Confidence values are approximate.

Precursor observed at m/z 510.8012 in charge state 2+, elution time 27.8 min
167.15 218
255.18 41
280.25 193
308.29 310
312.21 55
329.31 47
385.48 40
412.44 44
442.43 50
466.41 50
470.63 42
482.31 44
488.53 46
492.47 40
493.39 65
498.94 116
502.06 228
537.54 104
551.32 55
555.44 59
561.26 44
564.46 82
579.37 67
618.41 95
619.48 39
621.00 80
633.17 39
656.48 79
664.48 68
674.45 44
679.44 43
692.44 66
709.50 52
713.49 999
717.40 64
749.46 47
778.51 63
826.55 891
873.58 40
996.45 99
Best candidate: H[Carbamidomethyl]LGTILGPR (favoured); or [Carbamidomethyl]-HLGTILGPR (outside chance)
Explained peaks (first sequence): [(167.15, "a1"), (255.18, "y2-17"), (280.25, "a2"), (308.29, "b2"), (312.21, "y3-17"), (329.31, "y3"), (442.43, "y4"), (466.41, "b4"), (502.06, "precursor-18^2+"), (555.44, "y5"), (579.37, "b5"), (656.48, "y6"), (664.48, "a6"), (674.45, "b6-18"), (692.44, "b6"), (713.49, "y7"), (749.46, "b7"), (826.55, "y8")]

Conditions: The study cultivates the Antarctic nanohaloarchaeon Candidatus Nanohaloarchaeum antarcticus and shows it depends on the haloarchaeal host Halorubrum lacusprofundi. Proteomics of an enrichment co-culture rich in the nanohaloarchaeon assessed its metabolic pathways and the very large SPEARE protein. Protein from one culture was separated by gel electrophoresis into molecular-weight slices, and each slice was analysed. Conditions of this sample: run type: fraction series; organism: Candidatus Nanohaloarchaeum antarcticus with Halorubrum lacusprofundi (enrichment co-culture); material: cells (whole cell protein extract); extract: SDS-PAGE gel slice, in-gel trypsin digest; fraction: gel slice below 52 kDa. Digestion protease: trypsin. Measured on Orbitrap Fusion Lumos. The fragment scans are low resolution (about ±0.5 m/z).